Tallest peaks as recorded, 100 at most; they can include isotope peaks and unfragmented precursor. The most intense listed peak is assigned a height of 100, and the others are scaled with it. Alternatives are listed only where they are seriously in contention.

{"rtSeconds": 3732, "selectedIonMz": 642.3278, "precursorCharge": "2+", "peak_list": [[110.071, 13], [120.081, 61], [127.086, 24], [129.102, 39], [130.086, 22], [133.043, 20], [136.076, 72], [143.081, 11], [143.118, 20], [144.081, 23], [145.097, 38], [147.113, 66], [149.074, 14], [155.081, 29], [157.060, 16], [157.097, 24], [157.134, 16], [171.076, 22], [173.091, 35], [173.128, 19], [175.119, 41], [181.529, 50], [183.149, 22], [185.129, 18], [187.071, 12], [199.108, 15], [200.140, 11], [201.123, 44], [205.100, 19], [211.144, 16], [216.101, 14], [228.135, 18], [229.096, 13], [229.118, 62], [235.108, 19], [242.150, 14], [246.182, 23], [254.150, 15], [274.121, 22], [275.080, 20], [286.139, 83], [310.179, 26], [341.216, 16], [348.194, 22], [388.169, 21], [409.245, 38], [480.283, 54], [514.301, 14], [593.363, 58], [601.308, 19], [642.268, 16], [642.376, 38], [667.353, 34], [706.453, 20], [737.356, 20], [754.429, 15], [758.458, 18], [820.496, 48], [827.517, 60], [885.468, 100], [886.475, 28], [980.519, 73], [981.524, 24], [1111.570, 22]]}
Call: ATMC[Carbamidomethyl]NILAYVK
ID confidence: 0.99
PTMs: carbamidomethylation on C4
Monoisotopic mass: 1282.6414 Da
Precursor mass error: -0.2 ppm
Peaks accounted for: 147.113 y1 +K, 246.182 y2 +V, 409.245 y3 +Y, 480.283 y4 +A, 593.363 y5 +L, 706.453 y6 +I, 820.496 y7 +N, 980.519 y8 +C[Carbamidomethyl], 1111.570 y9 +M, 173.091 b2 +AT, 129.102 y1-H2O, 130.086 y1-NH3, 155.081 b2-H2O, 145.097 a2, 341.216 int. NIL, 348.194 int. LAY, 133.043 immonium C(cam), 136.076 immonium Y, 981.524 y8 M+1

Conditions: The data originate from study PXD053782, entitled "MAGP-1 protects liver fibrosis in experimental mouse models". Sampled organism(s): Mus musculus. Recorded for this sample: material: liver extracellular matrix scaffold; genotype: wild type (Mfap2+/+ littermate); treatment: carbon tetrachloride (CCl4) injection; time: 8 weeks of CCl4; extract: decellularized insoluble matrix, in-solution digest. Digest: trypsin. MS/MS on LTQ Orbitrap Elite, fragmentation by HCD.